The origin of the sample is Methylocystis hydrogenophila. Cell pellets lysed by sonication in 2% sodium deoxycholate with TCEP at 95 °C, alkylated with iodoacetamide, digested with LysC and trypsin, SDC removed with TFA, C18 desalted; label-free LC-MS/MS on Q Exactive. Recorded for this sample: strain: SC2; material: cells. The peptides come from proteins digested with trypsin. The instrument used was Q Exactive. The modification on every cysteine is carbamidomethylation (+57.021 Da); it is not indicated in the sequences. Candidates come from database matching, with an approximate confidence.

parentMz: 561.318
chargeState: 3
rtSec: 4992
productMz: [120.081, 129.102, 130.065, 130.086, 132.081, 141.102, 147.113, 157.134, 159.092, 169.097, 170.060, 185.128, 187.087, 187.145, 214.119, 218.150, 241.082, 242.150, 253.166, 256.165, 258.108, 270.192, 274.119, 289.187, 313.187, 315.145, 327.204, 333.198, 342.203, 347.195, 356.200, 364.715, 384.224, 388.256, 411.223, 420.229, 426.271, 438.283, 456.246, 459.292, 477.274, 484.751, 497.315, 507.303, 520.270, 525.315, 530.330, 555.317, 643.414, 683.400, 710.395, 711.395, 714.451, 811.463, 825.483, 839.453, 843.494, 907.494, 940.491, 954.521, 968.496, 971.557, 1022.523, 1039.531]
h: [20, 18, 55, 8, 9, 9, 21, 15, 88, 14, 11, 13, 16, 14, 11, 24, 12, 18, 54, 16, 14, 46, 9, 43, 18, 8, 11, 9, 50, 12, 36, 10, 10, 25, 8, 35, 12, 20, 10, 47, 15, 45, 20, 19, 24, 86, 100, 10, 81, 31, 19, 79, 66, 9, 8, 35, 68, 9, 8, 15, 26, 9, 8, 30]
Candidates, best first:
1. LRPASWQEALAAVAAK, probability 99%
Chemical formula: C76H124N22O21; Calculated monoisotopic mass: 1680.9311 Da; Intensity explained: 82%; Bonds covered: 13 of 15; Precursor neutral mass: 1680.932 Da
Ion assignments:
| m/z | ion |
|---|---|
| 530.330 | y6 |
| 159.092 | immonium W |
| 525.315 | b5 |
| 643.414 | y7 |
| 711.395 | b6 |
| 843.494 | y9 |
| 714.451 | y8 |
| 253.166 | b2-NH3 |
| 459.292 | y5 |
| 270.192 | b2 |
| 484.751 | b8(2+) |
| 289.187 | y3 |
| 356.200 | b6(2+) |
| 839.453 | b7 |
| 420.229 | b7(2+) |
| 683.400 | a6 |
| 1039.531 | b9 |
| 968.496 | b8 |
| 388.256 | y4 |
| 520.270 | b9(2+) |
| 218.150 | y2 |
| 147.113 | y1 |
| 438.283 | b4 |
| 507.303 | b5-H2O |
| 242.150 | internal AAV |
| 129.102 | y1-H2O |
| 313.187 | internal AAVA |
| 256.165 | internal ALA |
| 157.134 | internal AL-CO |
| 477.274 | y10-H2O(2+) |
| 954.521 | y10-NH3 |
| 169.097 | internal PA |
| 258.108 | internal QE |
| 185.128 | internal AL |
| 347.195 | b6-H2O(2+) |
| 327.204 | internal ALAA |
| 555.317 | prec-H2O(3+) |
| 811.463 | a7 |
| 141.102 | internal PA-CO |
| 274.119 | internal SW |
| 971.557 | y10 |
| 130.086 | y1-NH3 |
| 825.483 | y9-H2O |
| 411.223 | b7-H2O(2+) |
| 315.145 | internal WQ |